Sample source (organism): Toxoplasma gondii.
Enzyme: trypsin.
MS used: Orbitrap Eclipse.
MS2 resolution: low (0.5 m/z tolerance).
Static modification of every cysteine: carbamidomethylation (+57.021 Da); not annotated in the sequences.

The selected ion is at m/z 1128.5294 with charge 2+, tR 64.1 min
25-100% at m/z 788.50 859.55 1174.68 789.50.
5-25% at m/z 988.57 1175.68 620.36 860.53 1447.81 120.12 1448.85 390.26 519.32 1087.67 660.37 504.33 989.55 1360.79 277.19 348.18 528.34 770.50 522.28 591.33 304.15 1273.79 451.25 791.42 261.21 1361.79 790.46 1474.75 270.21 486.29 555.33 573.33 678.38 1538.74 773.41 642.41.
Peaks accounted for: y8 = 788.50, y9 = 859.55, y12 = 1174.68, y8 13C = 789.50, y10 = 988.57, y12 13C = 1175.68, y6 = 620.36, y9 13C = 860.53, y15 = 1447.81, imm. F = 120.12, y15 13C = 1448.85, y4 = 390.26, y5 = 519.32, y11 = 1087.67, b5-H2O = 504.33, y10 13C = 989.55, y14 = 1360.79, y8-H2O = 770.50, b5 = 522.28, b6-H2O = 591.33, b3-H2O = 304.15, y13 = 1273.79, b4 = 451.25, b8-H2O = 791.42, y3 = 261.21, y14 13C = 1361.79, b7-H2O = 678.38
Call: SSFEASSLSSVSVEAPATEEGGK
Estimated probability: 99%
PTMs: none
Elemental formula: C94H150N24O40
Calculated monoisotopic mass: 2255.0441 Da
Backbone bonds with an ion: 14 of 22
Protein match: Transmembrane protein (TGME49_222300, S8GU09)
Protein positions: 1357-1379
Organism: Toxoplasma gondii
Residues whose order the peaks leave open: S1-E4, S6-L8, P16-A17, G21-K23